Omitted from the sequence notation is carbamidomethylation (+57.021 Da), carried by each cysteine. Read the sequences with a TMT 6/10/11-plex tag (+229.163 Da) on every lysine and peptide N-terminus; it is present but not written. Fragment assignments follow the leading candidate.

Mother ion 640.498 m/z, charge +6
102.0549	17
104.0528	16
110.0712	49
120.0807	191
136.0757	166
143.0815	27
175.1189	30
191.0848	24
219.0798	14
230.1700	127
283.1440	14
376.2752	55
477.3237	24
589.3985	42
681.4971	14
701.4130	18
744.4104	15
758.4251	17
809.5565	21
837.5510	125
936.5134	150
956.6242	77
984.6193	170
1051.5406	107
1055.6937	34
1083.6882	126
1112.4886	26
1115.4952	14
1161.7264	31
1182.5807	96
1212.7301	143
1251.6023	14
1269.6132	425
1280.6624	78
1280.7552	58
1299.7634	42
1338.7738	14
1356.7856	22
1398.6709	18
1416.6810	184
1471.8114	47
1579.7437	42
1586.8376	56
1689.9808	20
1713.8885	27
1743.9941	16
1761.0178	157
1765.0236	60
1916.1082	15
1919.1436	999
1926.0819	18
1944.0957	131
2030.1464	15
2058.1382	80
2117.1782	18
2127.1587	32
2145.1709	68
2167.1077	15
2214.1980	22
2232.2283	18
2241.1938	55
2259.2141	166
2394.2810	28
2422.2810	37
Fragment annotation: 102.05: imm. E | 104.05: imm. M | 120.08: imm. F | 136.08: imm. Y | 175.12: y1 | 191.08: int SM-CO | 219.08: int SM | 230.17: whole tag | 589.40: y3 | 701.41: y4-NH3 | 809.56: a5 | 837.55: b5 | 936.51: y6 | 956.62: a6 | 984.62: b6 | 1051.54: y7 | 1055.69: a7 | 1083.69: b7 | 1182.58: y8 | 1212.73: b8 | 1251.60: y9-H2O | 1269.61: y9 | 1299.76: b9 | 1338.77: b10-H2O | 1356.79: b10 | 1398.67: y10-H2O | 1416.68: y10 | 1471.81: b11 | 1579.74: y11 | 1586.84: b12 | 1916.11: a13 | 1926.08: b13-H2O | 1944.10: b13 | 2030.15: a14 | 2058.14: b14 | 2117.18: a15 | 2127.16: b15-H2O | 2145.17: b15 | 2241.19: b16-H2O | 2259.21: b16 | 2394.28: a17 | 2422.28: b17
Proposed peptide: RPIIQFVESGDDKNSNYFSMDSMEGKR (almost certain)
Mods: only the fixed ones | Molecular formula: C158[13C]12H268N41[15N]3O52S2 | Bond coverage: 19 of 26 | Protein: Tripartite motif-containing protein 29 (TRIM29, Q14134) | Protein positions: 77-103 | Taxon: Homo sapiens | Measured neutral mass: 3836.944 Da | Order not fixed by the main ion series: R1-Q5, S22-E24, G25-K26

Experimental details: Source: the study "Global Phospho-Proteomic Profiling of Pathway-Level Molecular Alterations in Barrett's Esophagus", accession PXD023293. Biological source: Homo sapiens. Sample conditions: material: esophageal biopsy; multiplexed: Barrett's esophagus, paired adjacent normal and non-Barrett's control biopsies. Digestion protease: trypsin. The measurements were made on Q Exactive HF-X. The peak lists were processed by MaxQuant, which moves fragments of known charge to their 1+ m/z.